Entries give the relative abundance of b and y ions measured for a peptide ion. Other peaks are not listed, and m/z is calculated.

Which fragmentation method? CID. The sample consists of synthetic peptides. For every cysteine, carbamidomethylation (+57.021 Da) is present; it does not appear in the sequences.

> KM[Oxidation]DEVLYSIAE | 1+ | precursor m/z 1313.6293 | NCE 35
(520.207, 20) b4
(619.276, 100) b5
(695.361, 10) y6
(732.360, 160) b6
(895.423, 470) b7
(923.472, 20) y8
(982.455, 210) b8
(1038.499, 10) y9
(1095.539, 999) b9
(1166.576, 689) b10
(1185.534, 10) y10

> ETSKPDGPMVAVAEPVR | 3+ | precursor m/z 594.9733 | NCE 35
(286.164, 10) y5++
(335.698, 70) y6++
(371.240, 370) y3
(420.751, 40) y8++
(446.225, 100) b4
(472.213, 30) b9++
(500.283, 649) y4
(521.747, 160) b10++
(534.797, 20) y10++
(543.277, 20) b5
(557.266, 300) b11++
(571.320, 999) y5
(606.800, 120) b12++
(642.319, 230) b13++
(669.348, 40) y13++
(670.388, 519) y6
(706.840, 160) b14++
(715.326, 10) b7
(741.425, 330) y7
(755.366, 10) b15++
(776.911, 70) y15++
(804.901, 30) b16++
(812.378, 10) b8
(840.494, 40) y8
(943.419, 50) b9
(1042.487, 30) b10
(1113.525, 50) b11

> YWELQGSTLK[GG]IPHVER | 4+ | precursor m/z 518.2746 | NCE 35
(175.119, 20) y1
(213.119, 10) y5+++
(270.648, 40) y4++
(304.162, 10) y2
(319.174, 100) y5++
(331.526, 20) y7+++
(350.150, 490) b2
(369.221, 120) y8+++
(375.716, 80) y6++
(403.230, 220) y3
(431.914, 150) y10+++
(450.921, 230) y11+++
(479.193, 150) b3
(493.607, 140) y12+++
(496.785, 559) y7++
(531.302, 150) y13+++
(540.289, 30) y4
(553.327, 609) y8++
(556.623, 280) b13+++
(574.316, 899) y14+++
(589.646, 20) b14+++
(592.277, 230) b4
(603.851, 699) y9++
(632.660, 20) b15+++
(636.343, 230) y15+++
(637.342, 250) y5
(647.367, 220) y10++
(660.833, 30) b10++
(675.878, 999) y11++
(720.335, 100) b5
(739.907, 60) y12++
(750.426, 40) y6
(777.357, 90) b6
(796.449, 20) y13++
(864.389, 40) b7
(948.486, 20) b15++
(965.436, 30) b8

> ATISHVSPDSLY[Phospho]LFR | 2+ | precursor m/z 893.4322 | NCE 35
(322.187, 20) y2
(373.208, 10) b4
(435.271, 40) y3
(454.727, 10) b9++
(510.267, 80) b5
(545.752, 30) y8++
(554.785, 10) b11++
(609.336, 430) b6
(638.802, 10) y10++
(676.300, 10) b12++
(678.301, 220) y4
(696.367, 220) b7
(707.332, 150) y11++
(732.842, 20) b13++
(750.848, 170) y12++
(791.385, 70) y5
(793.420, 50) b8
(806.376, 60) b14++
(807.390, 110) y13++
(857.914, 70) y14++
(878.417, 470) y6
(908.447, 100) b9
(993.444, 160) y7
(995.479, 30) b10
(1090.497, 659) y8
(1108.563, 60) b11
(1177.529, 999) y9
(1276.597, 280) y10
(1351.593, 30) b12
(1413.656, 50) y11
(1464.677, 20) b13
(1500.688, 20) y12
(1611.745, 60) b14

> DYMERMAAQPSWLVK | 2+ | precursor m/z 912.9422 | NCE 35
(359.265, 40) y3
(410.138, 20) b3
(484.702, 80) b8++
(500.285, 10) y9++
(539.181, 20) b4
(545.345, 40) y4
(548.731, 20) b9++
(565.805, 50) y10++
(597.258, 20) b10++
(632.377, 30) y5
(640.774, 20) b11++
(643.856, 80) y11++
(695.282, 70) b5
(708.377, 20) y12++
(729.429, 480) y6
(733.813, 110) b12++
(773.897, 20) y13++
(790.355, 130) b13++
(826.322, 70) b6
(839.889, 140) b14++
(855.429, 999) y14++
(857.488, 110) y7
(897.359, 140) b7
(928.525, 70) y8
(968.396, 190) b8
(999.562, 40) y9
(1096.455, 889) b9
(1130.603, 60) y10
(1193.508, 20) b10
(1280.540, 140) b11
(1415.746, 40) y12
(1466.619, 130) b12
(1579.703, 120) b13
(1678.772, 160) b14

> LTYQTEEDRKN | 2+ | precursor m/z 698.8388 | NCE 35
(215.139, 60) b2
(261.156, 60) y2
(331.167, 20) y5++
(378.202, 30) b3
(395.688, 70) y6++
(417.257, 430) y3
(446.212, 70) y7++
(506.261, 100) b4
(510.241, 120) y8++
(532.284, 250) y4
(568.765, 230) b9++
(591.773, 999) y9++
(607.309, 280) b5
(632.812, 400) b10++
(642.297, 769) y10++
(661.326, 719) y5
(736.351, 60) b6
(790.369, 370) y6
(865.394, 70) b7
(891.417, 679) y7
(980.421, 230) b8
(1019.475, 170) y8
(1136.522, 140) b9
(1182.539, 160) y9
(1264.617, 30) b10
(1283.586, 20) y10

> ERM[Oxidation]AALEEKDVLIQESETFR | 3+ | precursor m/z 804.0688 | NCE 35
(276.642, 10) y4++
(286.151, 40) b2
(320.158, 10) y5++
(322.187, 50) y2
(384.680, 10) y6++
(409.197, 30) b7++
(423.235, 150) y3
(433.186, 20) b3
(448.709, 20) y7++
(473.719, 20) b8++
(504.223, 50) b4
(505.251, 30) y8++
(537.766, 60) b9++
(552.278, 110) y4
(561.793, 40) y9++
(575.261, 160) b5
(595.280, 340) b10++
(611.327, 40) y10++
(639.310, 420) y5
(644.814, 280) b11++
(668.841, 90) y11++
(688.345, 360) b6
(701.356, 280) b12++
(732.888, 190) y12++
(757.898, 250) b13++
(768.352, 559) y6
(797.410, 110) y13++
(817.387, 310) b7
(821.927, 140) b14++
(861.931, 40) y14++
(886.448, 210) b15++
(896.411, 999) y7
(918.473, 60) y15++
(929.964, 60) b16++
(946.430, 340) b8
(953.991, 40) y16++
(989.510, 30) y17++
(994.486, 70) b17++
(1009.495, 949) y8
(1045.010, 70) b18++
(1063.028, 130) y18++
(1074.525, 110) b9
(1118.544, 100) b19++
(1122.579, 440) y9
(1141.078, 30) y19++
(1189.552, 30) b10
(1221.647, 210) y10
(1288.620, 20) b11
(1336.674, 170) y11
(1401.704, 10) b12
(1722.854, 10) y14

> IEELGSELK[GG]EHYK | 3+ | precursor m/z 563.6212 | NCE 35
(243.134, 100) b2
(372.177, 30) b3
(466.253, 10) y6++
(485.261, 20) b4
(574.291, 10) y8++
(576.278, 10) y4
(602.801, 180) y9++
(659.344, 170) y10++
(723.865, 999) y11++
(788.386, 400) y12++

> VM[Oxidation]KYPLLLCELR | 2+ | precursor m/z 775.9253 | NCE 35
(247.111, 40) b2
(288.203, 20) y2
(375.206, 70) b3
(507.294, 20) y8++
(538.269, 220) b4
(577.276, 50) y4
(588.826, 20) y9++
(632.327, 20) b10++
(652.873, 210) y10++
(690.360, 80) y5
(726.391, 80) y11++
(748.406, 60) b6
(803.444, 40) y6
(861.490, 30) b7
(916.528, 20) y7
(974.574, 30) b8
(1013.581, 999) y8
(1176.645, 290) y9
(1263.648, 20) b10
(1304.740, 100) y10
(1376.732, 20) b11